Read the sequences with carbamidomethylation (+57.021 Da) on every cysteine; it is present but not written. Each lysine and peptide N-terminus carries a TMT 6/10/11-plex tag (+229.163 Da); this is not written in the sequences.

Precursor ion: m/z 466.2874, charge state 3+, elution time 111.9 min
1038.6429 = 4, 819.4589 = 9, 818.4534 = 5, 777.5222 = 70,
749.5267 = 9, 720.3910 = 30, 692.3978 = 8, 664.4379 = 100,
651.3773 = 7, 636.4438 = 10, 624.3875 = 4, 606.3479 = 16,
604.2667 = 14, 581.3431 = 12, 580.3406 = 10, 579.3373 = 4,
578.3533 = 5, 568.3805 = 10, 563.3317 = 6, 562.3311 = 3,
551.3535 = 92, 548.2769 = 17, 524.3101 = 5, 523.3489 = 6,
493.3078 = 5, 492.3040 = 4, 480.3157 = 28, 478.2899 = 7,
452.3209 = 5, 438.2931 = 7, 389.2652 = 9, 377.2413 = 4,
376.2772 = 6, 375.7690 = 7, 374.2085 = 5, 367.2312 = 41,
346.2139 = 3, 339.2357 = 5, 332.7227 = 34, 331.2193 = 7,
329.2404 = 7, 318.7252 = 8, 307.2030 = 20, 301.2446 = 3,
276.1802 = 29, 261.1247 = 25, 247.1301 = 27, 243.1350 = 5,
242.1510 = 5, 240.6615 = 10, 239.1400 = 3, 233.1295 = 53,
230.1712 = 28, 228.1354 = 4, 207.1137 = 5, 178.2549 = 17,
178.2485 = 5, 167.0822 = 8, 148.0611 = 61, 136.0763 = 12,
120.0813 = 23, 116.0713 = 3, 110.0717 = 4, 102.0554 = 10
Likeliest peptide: HIALLPYIVE, firm, 99%
Formula: C65[13C]4H110N13[15N]O16 | Calculated mass: 1395.8329 Da | Precursor mass error: +5.4 ppm | Intensity explained: 66% | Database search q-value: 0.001 | Protein's organism: Desulfitobacterium hafniense | Order taken from the database: P6-I8
Peak identities: 102.0554 [imm. E], 110.0717 [imm. H], 136.0763 [imm. Y], 148.0611 [y1+], 230.1712 [whole tag], 233.1295 [int. PY-CO], 240.6615 [b2++], 247.1301 [y2+], 261.1247 [int. PY], 276.1802 [b3++], 332.7227 [b4++], 339.2357 [a1+], 367.2312 [b1+], 374.2085 [int. LPY], 389.2652 [b5++], 452.3209 [a2+], 480.3157 [b2+], 551.3535 [b3+], 636.4438 [a4+], 664.4379 [b4+], 749.5267 [a5+], 777.5222 [b5+]

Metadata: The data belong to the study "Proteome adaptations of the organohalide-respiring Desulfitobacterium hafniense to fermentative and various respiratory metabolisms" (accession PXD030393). Sample: Desulfitobacterium hafniense DCB-2. Peptides were generated by digestion with trypsin. Data were collected with HCD fragmentation on Orbitrap Fusion Lumos.